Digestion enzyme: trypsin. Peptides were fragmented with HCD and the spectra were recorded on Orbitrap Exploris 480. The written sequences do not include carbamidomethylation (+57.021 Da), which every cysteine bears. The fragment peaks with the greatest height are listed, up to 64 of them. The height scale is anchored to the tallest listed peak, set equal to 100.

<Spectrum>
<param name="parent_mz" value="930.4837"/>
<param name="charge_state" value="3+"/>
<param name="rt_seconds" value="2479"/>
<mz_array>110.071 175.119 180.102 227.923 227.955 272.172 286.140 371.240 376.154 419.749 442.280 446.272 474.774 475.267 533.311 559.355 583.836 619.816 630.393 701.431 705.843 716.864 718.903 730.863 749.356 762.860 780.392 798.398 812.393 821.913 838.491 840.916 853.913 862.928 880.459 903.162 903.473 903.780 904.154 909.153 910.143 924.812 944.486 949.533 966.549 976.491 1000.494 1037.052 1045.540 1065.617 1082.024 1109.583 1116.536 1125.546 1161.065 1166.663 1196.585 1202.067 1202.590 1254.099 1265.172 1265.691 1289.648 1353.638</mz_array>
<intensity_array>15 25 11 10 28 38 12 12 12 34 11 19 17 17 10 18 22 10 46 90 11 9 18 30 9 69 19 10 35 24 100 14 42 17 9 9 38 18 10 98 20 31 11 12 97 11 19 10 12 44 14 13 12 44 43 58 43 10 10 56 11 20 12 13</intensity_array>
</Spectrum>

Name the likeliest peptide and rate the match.
- LM(ox)DLLDRHVEDGNVTVQHAALSALR 99%

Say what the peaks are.
175.119 = y(1), 446.272 = y(4), 559.355 = y(5), 630.393 = y(6), 701.431 = y(7), 838.491 = y(8), 419.749 = y(8) 2+, 966.549 = y(9), 1065.617 = y(10), 533.311 = y(10) 2+, 1166.663 = y(11), 583.836 = y(11) 2+, 718.903 = y(14) 2+, 1037.052 = y(19) 2+, 1265.172 = y(23) 2+, 376.154 = b(3), 1109.583 = b(9), 619.816 = b(10) 2+, 1353.638 = b(11), 705.843 = b(12) 2+, 762.860 = b(13) 2+, 812.393 = b(14) 2+, 474.774 = y(9)-H2O 2+, 475.267 = y(9)-NH3 2+, 1289.648 = b(11)-CH4SO, 853.913 = b(15)-H2O 2+, 909.153 = parent-CH4SO 3+, 924.812 = parent-NH3 3+, 110.071 = Imm-H

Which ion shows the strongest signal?
The annotation at m/z 838.491 is y(8), which stands for the last 8 residues (HAALSALR), charge 1+.